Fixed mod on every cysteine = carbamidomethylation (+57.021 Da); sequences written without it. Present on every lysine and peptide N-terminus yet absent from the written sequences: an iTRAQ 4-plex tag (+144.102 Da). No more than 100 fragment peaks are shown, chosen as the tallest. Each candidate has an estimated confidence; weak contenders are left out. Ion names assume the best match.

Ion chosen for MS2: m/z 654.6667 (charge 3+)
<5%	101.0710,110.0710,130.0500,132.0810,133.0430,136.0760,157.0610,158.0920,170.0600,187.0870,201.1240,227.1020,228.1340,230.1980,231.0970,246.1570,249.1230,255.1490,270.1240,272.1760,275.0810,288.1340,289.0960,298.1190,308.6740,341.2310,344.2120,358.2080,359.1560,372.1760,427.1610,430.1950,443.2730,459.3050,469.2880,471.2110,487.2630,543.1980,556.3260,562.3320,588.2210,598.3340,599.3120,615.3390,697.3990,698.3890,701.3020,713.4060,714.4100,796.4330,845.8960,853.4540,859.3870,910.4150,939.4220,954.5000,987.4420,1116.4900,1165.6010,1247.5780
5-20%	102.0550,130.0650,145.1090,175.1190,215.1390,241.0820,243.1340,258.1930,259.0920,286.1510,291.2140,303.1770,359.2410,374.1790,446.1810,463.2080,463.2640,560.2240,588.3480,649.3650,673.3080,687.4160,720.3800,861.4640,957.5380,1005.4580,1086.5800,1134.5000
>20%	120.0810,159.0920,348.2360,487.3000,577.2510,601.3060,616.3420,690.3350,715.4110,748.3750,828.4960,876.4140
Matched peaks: y1+ 175.1190; y2+ 303.1770; y3+ 463.2080; y4+ 577.2510; y5+ 690.3350; y6+ 876.4140; y7+ 1005.4580; y8+ 1134.5000; y9+ 1247.5780; b1+ 258.1930; b2+ 359.2410; b3+ 487.3000; b4+ 616.3420; b5+ 715.4110; b6+ 828.4960; b7+ 957.5380; b8+ 1086.5800; y1-NH3+ 158.0920; y2-NH3+ 286.1510; y3-NH3+ 446.1810; y4-NH3+ 560.2240; y5-NH3+ 673.3080; y6-NH3+ 859.3870; y6-NH3++ 430.1950; y7-H2O+ 987.4420; y8-H2O+ 1116.4900; b2-H2O+ 341.2310; b3-H2O+ 469.2880; b4-H2O+ 598.3340; b4-NH3+ 599.3120; b5-H2O+ 697.3990; b5-NH3+ 698.3890; a1+ 230.1980; a3+ 459.3050; a4+ 588.3480; a5+ 687.4160; int(LE-CO) 215.1390; int(LN) 228.1340; int(EE-CO) 231.0970; int(EE-H2O) 241.0820; int(LE) 243.1340; int(EE) 259.0920; int(NC) 275.0810; int(CQ) 289.0960; int(TQE) 359.1560; int(LEE) 372.1760; Imm-Q 101.0710; Imm-E 102.0550; Imm-C(cam) 133.0430; Imm-W 159.0920; cleaved tag 145.1090
Top candidate: LTQEVLEEWLNCQR
How sure: firm
PTMs: only the fixed ones
Matched intensity: 72%
Bond coverage: 13 of 13
Organism: Mus musculus
Measured neutral mass: 1960.978 Da

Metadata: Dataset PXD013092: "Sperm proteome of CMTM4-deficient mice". The specimen is from Mus musculus. Experimental condition: material: sperm; itraq mix: Cmtm4 knockout and wild type. Protease: trypsin. The peptides were measured on Q Exactive.